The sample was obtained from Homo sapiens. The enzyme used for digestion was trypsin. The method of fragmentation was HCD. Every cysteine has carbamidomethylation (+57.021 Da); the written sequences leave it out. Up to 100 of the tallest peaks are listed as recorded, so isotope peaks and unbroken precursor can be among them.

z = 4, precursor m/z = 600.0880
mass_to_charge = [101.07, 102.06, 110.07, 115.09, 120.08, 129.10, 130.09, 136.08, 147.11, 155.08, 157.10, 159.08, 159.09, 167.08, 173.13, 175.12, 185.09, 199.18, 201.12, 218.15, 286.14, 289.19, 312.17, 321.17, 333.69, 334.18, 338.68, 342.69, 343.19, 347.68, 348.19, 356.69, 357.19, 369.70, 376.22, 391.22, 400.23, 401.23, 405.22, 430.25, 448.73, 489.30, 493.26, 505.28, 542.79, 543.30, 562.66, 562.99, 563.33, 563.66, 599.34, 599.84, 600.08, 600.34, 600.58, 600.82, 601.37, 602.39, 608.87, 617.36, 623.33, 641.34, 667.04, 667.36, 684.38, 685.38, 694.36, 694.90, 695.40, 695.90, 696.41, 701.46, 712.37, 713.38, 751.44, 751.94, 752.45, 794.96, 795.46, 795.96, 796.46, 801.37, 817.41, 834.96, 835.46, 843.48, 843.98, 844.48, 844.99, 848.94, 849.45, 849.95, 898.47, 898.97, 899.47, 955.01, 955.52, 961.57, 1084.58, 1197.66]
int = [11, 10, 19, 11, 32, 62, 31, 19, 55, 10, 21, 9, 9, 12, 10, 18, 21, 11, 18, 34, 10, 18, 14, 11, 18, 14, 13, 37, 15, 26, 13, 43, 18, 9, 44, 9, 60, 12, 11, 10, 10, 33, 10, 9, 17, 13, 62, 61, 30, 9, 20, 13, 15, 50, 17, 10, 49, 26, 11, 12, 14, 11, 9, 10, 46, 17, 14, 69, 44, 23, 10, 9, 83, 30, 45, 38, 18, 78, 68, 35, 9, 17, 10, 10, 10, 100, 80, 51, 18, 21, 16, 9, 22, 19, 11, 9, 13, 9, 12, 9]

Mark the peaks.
{"147.11": "y1", "218.15": "y2", "289.19": "y3", "376.22": "y4", "489.30": "y5", "701.46": "y7", "961.57": "y9", "608.87": "y11^2+", "694.90": "y13^2+", "751.44": "y14^2+", "794.96": "y15^2+", "843.48": "y16^2+", "562.66": "y16^3+", "400.23": "b3", "641.34": "b6", "321.17": "b6^2+", "712.37": "b7", "356.69": "b7^2+", "405.22": "b8^2+", "448.73": "b9^2+", "505.28": "b10^2+", "848.94": "b16^2+", "898.47": "b17^2+", "955.01": "b18^2+", "129.10": "y1-H2O", "130.09": "y1-NH3", "201.12": "y2-NH3", "834.96": "y16-NH3^2+", "623.33": "b6-H2O", "312.17": "b6-H2O^2+", "694.36": "b7-H2O", "347.68": "b7-H2O^2+", "684.38": "a7", "600.08": "parent^4+", "155.08": "PG internal", "157.10": "PS-CO internal", "159.08": "SA internal", "167.08": "PS-H2O internal", "185.09": "PS internal", "286.14": "LGD internal", "343.19": "ISAA internal", "136.08": "imm(Y)", "348.19": "b7-H2O^2+ 13C", "357.19": "b7^2+ 13C", "401.23": "b3 13C", "562.99": "y16^3+ 13C", "563.33": "y16^3+ 13C2", "563.66": "y16^3+ 13C3", "685.38": "a7 13C", "695.40": "y13^2+ 13C", "695.90": "y13^2+ 13C2", "713.38": "b7 13C", "751.94": "y14^2+ 13C", "752.45": "y14^2+ 13C2", "795.46": "y15^2+ 13C", "795.96": "y15^2+ 13C2", "796.46": "y15^2+ 13C3", "835.46": "y16-NH3^2+ 13C", "843.98": "y16^2+ 13C", "844.48": "y16^2+ 13C2", "844.99": "y16^2+ 13C3", "849.45": "b16^2+ 13C", "849.95": "b16^2+ 13C2", "898.97": "b17^2+ 13C", "899.47": "b17^2+ 13C2", "955.52": "b18^2+ 13C"}

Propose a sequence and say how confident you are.
1) KRDPGSAPSLGDRVPYVIISAAK - 0.99

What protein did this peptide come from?
DNA polymerase delta catalytic subunit (POLD1, P28340), residues 909 to 931.

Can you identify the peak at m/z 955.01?
m/z 955.01 = b18^2+; the first 18 residues (KRDPGSAPSLGDRVPYVI), charge 2+.